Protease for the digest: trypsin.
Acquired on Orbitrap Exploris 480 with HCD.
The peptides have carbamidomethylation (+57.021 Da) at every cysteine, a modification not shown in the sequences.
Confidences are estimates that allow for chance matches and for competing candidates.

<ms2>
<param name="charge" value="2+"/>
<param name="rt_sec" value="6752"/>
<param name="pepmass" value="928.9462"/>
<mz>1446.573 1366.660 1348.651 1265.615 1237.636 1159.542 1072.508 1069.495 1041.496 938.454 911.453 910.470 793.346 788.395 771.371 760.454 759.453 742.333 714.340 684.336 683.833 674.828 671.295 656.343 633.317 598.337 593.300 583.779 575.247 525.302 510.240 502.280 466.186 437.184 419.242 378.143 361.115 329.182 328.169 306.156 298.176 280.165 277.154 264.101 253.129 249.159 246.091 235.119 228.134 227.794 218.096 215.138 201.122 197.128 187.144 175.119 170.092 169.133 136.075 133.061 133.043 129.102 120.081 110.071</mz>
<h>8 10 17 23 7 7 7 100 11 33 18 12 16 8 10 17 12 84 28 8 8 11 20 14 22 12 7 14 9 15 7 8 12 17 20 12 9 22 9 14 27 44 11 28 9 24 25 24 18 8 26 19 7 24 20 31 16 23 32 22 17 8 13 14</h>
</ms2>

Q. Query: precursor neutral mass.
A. A neutral mass of 1855.878 Da follows from (m/z − 1.00728) × 2.

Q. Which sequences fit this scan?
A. {"YICPHAPVMPVTLNMN": 0.99}

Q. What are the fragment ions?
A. 110.071 = H immonium; 133.043 = C(cam) immonium; 133.061 = y1; 136.075 = Y immonium; 169.133 = int PV-CO; 187.144 = int TL-CO; 197.128 = int PV; 201.122 = int VT; 215.138 = int TL; 228.134 = int LN; 235.119 = int PH; 246.091 = y2-H2O; 249.159 = a2; 264.101 = y2; 277.154 = b2; 280.165 = int PVT-H2O; 298.176 = int PVT; 306.156 = int PHA; 328.169 = int PVM; 329.182 = int TLN; 361.115 = y3-NH3; 378.143 = y3; 437.184 = b3; 466.186 = int CPHA; 525.302 = int PVTLN; 575.247 = y5-NH3; 583.779 = b10++; 633.317 = b11++; 656.343 = int PVTLNM; 671.295 = b5; 674.828 = b12-H2O++; 683.833 = b12++; 684.336 = b12++ M+1; 714.340 = a6; 742.333 = b6; 771.371 = y7-NH3; 788.395 = y7; 938.454 = b8; 1041.496 = a9; 1069.495 = b9; 1265.615 = b11; 1348.651 = b12-H2O; 1366.660 = b12

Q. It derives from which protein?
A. Acyl-protein thioesterase 1 (Lypla1, P97823), residues 51 to 66.

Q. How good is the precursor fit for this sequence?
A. The deviation from the calculated m/z of 928.9464 is -0.3 ppm.

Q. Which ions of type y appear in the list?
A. y1, y2, y3 and y7.